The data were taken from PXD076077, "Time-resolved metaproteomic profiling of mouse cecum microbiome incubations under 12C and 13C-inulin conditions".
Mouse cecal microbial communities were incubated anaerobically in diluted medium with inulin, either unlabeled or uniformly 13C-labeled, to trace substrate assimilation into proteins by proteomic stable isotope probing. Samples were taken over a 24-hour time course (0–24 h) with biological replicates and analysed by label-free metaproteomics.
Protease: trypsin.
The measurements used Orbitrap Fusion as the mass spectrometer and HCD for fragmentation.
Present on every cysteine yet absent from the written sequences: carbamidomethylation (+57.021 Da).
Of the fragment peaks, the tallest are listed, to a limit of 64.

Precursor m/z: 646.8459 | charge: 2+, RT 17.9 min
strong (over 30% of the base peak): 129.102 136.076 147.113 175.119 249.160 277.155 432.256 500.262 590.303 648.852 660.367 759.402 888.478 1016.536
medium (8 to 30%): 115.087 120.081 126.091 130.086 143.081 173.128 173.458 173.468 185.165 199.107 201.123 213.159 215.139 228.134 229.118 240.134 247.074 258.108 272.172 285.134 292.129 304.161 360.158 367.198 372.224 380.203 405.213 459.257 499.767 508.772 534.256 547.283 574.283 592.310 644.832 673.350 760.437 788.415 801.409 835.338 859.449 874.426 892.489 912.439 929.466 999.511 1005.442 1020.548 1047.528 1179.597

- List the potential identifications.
  IYQEVLDKER
Chance of being right: 99%
Other contenders: none found

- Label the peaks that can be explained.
  175.119 (y1); 304.161 (y2); 432.256 (y3); 547.283 (y4); 660.367 (y5); 888.478 (y7); 1016.536 (y8); 508.772 (y8 2+); 1179.597 (y9); 590.303 (y9 2+); 277.155 (b2); 405.213 (b3); 534.256 (b4); 999.511 (y8-NH3); 499.767 (y8-H2O 2+); 500.262 (y8-NH3 2+); 249.160 (a2); 185.165 (internal-VL-CO); 201.123 (internal-EV-CO); 213.159 (internal-VL); 229.118 (internal-EV); 258.108 (internal-QE); 292.129 (internal-YQ); 136.076 (imm Y)